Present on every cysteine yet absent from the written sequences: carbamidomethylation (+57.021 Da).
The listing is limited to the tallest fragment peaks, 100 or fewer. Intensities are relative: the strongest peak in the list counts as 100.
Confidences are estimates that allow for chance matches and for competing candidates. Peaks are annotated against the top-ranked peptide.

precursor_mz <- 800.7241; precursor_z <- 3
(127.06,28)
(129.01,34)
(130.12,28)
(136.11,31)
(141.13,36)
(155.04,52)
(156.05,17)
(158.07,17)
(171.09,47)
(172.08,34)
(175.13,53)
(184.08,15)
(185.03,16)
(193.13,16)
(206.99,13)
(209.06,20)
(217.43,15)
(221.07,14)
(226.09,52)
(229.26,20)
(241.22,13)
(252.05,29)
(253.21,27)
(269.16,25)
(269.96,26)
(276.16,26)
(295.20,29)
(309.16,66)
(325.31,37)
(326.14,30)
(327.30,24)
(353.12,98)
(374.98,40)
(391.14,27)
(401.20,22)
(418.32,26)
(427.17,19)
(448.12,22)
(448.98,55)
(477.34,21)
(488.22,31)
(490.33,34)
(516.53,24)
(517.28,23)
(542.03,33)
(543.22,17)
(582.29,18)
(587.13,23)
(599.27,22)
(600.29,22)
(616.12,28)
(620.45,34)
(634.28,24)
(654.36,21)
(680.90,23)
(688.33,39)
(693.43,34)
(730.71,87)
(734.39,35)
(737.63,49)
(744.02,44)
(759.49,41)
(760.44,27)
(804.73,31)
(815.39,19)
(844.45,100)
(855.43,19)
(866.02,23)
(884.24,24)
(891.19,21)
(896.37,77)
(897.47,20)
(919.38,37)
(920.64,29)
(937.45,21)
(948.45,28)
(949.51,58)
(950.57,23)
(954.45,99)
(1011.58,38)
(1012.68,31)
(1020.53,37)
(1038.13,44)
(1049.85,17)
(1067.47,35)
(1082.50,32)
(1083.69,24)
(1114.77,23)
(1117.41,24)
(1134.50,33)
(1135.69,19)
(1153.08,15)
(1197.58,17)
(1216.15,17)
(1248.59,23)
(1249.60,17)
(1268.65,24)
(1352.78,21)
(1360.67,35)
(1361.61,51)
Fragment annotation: 136.11 = Y immonium; 158.07 = y1-17; 175.13 = y1; 241.22 = a3; 252.05 = b3-17; 269.16 = b3; 374.98 = y3; 488.22 = y4; 587.13 = y5; 599.27 = y11^2; 680.90 = y12^2; 688.33 = y6; 730.71 = y13^2; 744.02 = y22^3 or b16-18^2; 759.49 = y7; 815.39 = y15^2; 896.37 = y8; 897.47 = y8 13C; 954.45 = y18^2; 1011.58 = y9; 1012.68 = y9 13C; 1038.13 = y20^2; 1082.50 = y10; 1083.69 = y10 13C; 1197.58 = y11; 1360.67 = y12
Rank 1: GNPGPAGYGAVVYDADHATVLAER (confidence 99%)
Formula: C105H158N30O35
Calculated monoisotopic mass: 2399.1506 Da
Matched intensity: 30%
Bond coverage: 16 of 23
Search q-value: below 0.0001
From protein: Phosphoglycerate mutase (MSMEG_4305, A0R094)
Observed mass: 2399.150 Da
Residues whose order the peaks leave open: G1-P3, P5-A6, G7-G9, A10-V11, A22-E23

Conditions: Organism of origin: Mycolicibacterium smegmatis. Whole-cell proteomics of Mycobacterium smegmatis wild type and a nagA deletion mutant grown in 7H9 medium to mid-exponential phase. The study asks how loss of the GlcNAc-6-P deacetylase NagA changes cell wall related protein abundance. Sample details: material: whole cells; medium: Middlebrook 7H9; time: mid-exponential phase (OD600 0.8); genotype: nagA deletion mutant. The protein sample was treated with trypsin for digestion. The instrument in this experiment was Orbitrap Fusion. The fragment scans are low resolution (about ±0.5 m/z).